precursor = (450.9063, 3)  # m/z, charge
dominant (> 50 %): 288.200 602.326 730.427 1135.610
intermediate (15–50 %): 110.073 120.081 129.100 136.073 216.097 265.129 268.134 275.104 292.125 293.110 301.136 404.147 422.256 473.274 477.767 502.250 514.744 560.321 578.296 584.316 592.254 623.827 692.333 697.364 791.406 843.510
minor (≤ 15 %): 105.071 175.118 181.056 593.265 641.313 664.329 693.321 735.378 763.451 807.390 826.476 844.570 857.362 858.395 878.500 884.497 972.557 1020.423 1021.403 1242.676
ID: SQYELKEGQIR - firm
PTMs: none; Elemental formula: C58H95N17O20; Calculated monoisotopic mass: 1349.6939 Da; Error: +2.3 ppm; Explained intensity: 50%; Backbone bonds with an ion: 8 of 10; Measured neutral mass: 1349.697 Da; Order not shown by the fragments: S1-Q2, G8-Q9
Labelled peaks: 175.118 is y1 | 288.200 is y2 | 473.274 is y4 | 602.326 is y5 | 730.427 is y6 | 843.510 is y7 | 422.256 is y7++ | 972.557 is y8 | 1135.610 is y9 | 216.097 is b2 | 584.316 is y5-H2O | 826.476 is y7-NH3 | 477.767 is y8-H2O++ | 623.827 is y10-NH3++ | 136.073 is imm(Y)

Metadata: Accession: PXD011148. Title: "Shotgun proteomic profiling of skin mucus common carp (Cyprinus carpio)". The sample was obtained from Cyprinus carpio. Sample details: material: skin mucus; treatment: non-exposed control; group: non-exposed control. The protein sample was treated with trypsin for digestion. The peptides were measured on TripleTOF 5600.